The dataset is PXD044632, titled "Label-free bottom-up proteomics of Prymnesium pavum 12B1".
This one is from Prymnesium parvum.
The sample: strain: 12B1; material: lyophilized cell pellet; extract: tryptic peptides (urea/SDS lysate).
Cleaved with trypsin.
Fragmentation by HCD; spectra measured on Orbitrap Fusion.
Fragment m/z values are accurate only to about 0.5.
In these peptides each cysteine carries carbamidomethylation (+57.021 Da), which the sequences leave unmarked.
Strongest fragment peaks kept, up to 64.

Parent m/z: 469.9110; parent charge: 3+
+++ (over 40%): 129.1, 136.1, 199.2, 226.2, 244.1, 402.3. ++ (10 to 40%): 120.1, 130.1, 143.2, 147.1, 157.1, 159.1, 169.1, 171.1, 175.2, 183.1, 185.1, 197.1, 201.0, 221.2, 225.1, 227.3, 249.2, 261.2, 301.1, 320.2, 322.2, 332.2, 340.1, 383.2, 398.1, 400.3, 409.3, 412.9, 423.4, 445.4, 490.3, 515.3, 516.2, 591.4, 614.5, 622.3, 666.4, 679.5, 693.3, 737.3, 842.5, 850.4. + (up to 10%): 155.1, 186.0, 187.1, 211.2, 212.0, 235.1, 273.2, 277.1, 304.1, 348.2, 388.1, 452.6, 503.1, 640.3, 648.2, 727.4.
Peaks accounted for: 147.1 -> y1 +K, 261.2 -> y2 +N, 332.2 -> y3 +A, 445.4 -> y4 +I, 679.5 -> y6 +YA, 340.1 -> y6(2+), 842.5 -> y7 +Y, 490.3 -> y8(2+) +H, 591.4 -> y10(2+) +DS, 129.1 -> y1-H2O, 199.2 -> a2, 136.1 -> immonium Y
Top hit: LIDSHYYAIANK [high]
Calculated mass: 1406.7194 Da; Precursor mass error: -5.8 ppm; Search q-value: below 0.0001; Source protein: Uncharacterized protein (AB1Y20_005325, A0AB34J5M3); Location: 279-290